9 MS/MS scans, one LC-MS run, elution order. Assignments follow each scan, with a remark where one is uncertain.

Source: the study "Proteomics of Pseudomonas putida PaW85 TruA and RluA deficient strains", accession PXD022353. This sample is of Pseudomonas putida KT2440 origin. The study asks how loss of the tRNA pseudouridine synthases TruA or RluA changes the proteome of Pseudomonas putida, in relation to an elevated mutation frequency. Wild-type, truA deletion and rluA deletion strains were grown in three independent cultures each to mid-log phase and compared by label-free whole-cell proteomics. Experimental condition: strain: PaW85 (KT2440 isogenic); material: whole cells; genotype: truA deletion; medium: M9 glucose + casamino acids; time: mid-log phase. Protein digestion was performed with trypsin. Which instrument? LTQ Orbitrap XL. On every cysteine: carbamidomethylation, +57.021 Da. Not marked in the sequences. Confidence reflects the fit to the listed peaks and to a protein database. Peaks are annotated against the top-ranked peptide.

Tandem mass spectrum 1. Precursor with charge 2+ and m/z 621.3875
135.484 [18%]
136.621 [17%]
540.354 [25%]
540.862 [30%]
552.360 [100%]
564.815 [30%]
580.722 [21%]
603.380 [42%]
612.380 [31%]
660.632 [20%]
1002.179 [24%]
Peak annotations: none made
Likeliest peptide: none found
Precursor neutral mass: 1240.760 Da

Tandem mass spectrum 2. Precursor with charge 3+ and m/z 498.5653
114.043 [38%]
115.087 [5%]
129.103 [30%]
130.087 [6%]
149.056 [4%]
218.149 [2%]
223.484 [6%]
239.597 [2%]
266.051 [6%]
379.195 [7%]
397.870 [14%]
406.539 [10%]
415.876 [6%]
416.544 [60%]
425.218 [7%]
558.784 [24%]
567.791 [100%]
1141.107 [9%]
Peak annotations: none made
Likeliest peptide: no peptide assigned
Precursor neutral mass: 1492.674 Da

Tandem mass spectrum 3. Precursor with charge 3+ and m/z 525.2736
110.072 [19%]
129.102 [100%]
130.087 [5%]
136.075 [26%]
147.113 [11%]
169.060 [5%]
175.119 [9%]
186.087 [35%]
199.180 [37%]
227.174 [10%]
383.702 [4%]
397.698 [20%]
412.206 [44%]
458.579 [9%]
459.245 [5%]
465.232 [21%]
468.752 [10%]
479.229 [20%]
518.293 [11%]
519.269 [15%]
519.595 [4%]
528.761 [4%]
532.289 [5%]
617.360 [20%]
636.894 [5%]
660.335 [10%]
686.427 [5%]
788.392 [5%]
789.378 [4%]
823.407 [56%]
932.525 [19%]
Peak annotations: 147.11 -> y1+ +K; 518.29 -> y5+; 617.36 -> y6+ +V; 459.25 -> y8++ +HY; 458.58 -> y12+++; 397.70 -> b7++; 479.23 -> b8++ +Y; 528.76 -> b9++ +V; 129.10 -> y1-H2O+; 130.09 -> y1-NH3+; 519.27 -> p-H2O+++; 519.60 -> p-NH3+++; 110.07 -> immonium H; 136.08 -> immonium Y
Likeliest peptide: AEKRGDHYVLNGSK
Estimated confidence: 90%
Other contenders: n/a
PTMs: none
Elemental formula: C67H108N22O22
Protein match: Isovaleryl-CoA dehydrogenase, mitochondrial (ivd, Q88FM5)
Species: Pseudomonas putida
Precursor neutral mass: 1572.799 Da

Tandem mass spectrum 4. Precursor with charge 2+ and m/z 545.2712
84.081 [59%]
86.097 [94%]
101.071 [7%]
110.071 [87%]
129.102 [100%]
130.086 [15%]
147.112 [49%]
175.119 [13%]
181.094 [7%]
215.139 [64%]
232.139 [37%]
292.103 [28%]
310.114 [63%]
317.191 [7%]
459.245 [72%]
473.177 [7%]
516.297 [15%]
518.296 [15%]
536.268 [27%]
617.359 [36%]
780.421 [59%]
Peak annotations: 147.11 -> y1+ +K; 518.30 -> y5+; 617.36 -> y6+ +V; 780.42 -> y7+ +Y; 459.25 -> y8++ +H; 310.11 -> b3+ +GDH; 473.18 -> b4+ +Y; 129.10 -> y1-H2O+; 130.09 -> y1-NH3+; 292.10 -> b3-H2O+; 536.27 -> p-H2O++; 84.08 -> immonium K-NH3; 86.10 -> immonium L/I; 110.07 -> immonium H
Likeliest peptide: GDHYVLNGSK
Estimated confidence: 95%
Other contenders: n/a
PTMs: none
Elemental formula: C47H72N14O16
Precursor neutral mass: 1088.528 Da

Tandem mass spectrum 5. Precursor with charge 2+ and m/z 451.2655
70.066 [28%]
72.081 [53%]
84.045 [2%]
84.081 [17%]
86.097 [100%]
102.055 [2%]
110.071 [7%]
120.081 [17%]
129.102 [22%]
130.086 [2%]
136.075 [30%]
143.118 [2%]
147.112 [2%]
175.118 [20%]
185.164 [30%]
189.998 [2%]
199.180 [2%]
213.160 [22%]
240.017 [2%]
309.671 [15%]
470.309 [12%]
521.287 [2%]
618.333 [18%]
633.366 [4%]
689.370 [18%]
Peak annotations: 175.12 -> y1+ +R; 521.29 -> y4+ +FAQ; 618.33 -> y5+ +P; 309.67 -> y5++; 689.37 -> y6+ +A; 213.16 -> b2+ +LV; 185.16 -> a2+; 70.07 -> immonium P; 72.08 -> immonium V; 84.05 -> immonium Q-NH3; 86.10 -> immonium L/I; 120.08 -> immonium F
Likeliest peptide: LVAPFAQR
Estimated confidence: 65%
Other contenders: n/a
Precursor neutral mass: 900.516 Da

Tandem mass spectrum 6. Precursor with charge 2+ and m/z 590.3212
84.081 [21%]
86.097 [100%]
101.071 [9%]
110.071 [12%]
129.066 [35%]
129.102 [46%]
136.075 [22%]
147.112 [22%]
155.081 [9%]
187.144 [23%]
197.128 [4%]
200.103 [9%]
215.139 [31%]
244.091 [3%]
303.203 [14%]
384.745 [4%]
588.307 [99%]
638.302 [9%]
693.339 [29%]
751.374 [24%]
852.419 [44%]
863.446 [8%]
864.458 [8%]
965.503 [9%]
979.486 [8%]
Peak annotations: 588.31 -> y6+; 751.37 -> y7+ +Y; 852.42 -> y8+ +T; 965.50 -> y9+ +I; 215.14 -> b2+ +LT; 197.13 -> b2-H2O+; 187.14 -> a2+; 86.10 -> immonium L/I; 136.08 -> immonium Y
Likeliest peptide: LTITYPASTGR
Estimated confidence: 90%
Other contenders: n/a
PTMs: none
Elemental formula: C52H86N14O17
Protein match: Peroxidase (PP_0235, Q88R98)
Species: Pseudomonas putida
Precursor neutral mass: 1178.628 Da

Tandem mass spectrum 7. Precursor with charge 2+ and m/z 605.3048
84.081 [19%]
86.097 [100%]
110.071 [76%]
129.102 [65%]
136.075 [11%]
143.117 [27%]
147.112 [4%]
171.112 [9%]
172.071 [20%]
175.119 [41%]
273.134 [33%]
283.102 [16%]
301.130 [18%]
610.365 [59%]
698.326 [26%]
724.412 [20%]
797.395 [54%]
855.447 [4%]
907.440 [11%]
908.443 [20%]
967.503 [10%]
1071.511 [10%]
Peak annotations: 175.12 -> y1+ +R; 698.33 -> y5+; 797.40 -> y6+ +V; 967.50 -> y8+ +GI; 172.07 -> b2+ +GN; 283.10 -> b4-NH3+; 143.12 -> internal GI-CO; 171.11 -> internal GI; 86.10 -> immonium L/I; 136.08 -> immonium Y
Likeliest peptide: GNAGIVYCLSR
Estimated confidence: 90%
Other contenders: n/a
PTMs: only the fixed ones
Elemental formula: C51H84N16O16S
Protein match: DNA helicase RecQ (recQ, Q88EE9)
Species: Pseudomonas putida
Precursor neutral mass: 1208.595 Da

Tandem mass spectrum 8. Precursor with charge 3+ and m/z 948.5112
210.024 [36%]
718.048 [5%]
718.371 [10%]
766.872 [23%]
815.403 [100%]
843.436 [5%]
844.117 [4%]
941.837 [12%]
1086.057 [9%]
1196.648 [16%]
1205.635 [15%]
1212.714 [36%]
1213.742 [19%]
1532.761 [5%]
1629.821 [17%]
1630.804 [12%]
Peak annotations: none made
Likeliest peptide: unidentified
Precursor neutral mass: 2842.512 Da

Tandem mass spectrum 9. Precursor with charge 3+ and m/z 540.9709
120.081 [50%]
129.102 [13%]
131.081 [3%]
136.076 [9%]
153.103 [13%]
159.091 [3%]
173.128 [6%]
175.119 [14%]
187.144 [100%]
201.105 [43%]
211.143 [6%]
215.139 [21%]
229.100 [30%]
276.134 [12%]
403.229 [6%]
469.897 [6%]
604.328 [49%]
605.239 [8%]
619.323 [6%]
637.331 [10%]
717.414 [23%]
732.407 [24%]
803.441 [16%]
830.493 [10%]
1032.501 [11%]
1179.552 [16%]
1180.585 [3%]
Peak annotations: none made
Likeliest peptide: unassigned
Precursor neutral mass: 1619.891 Da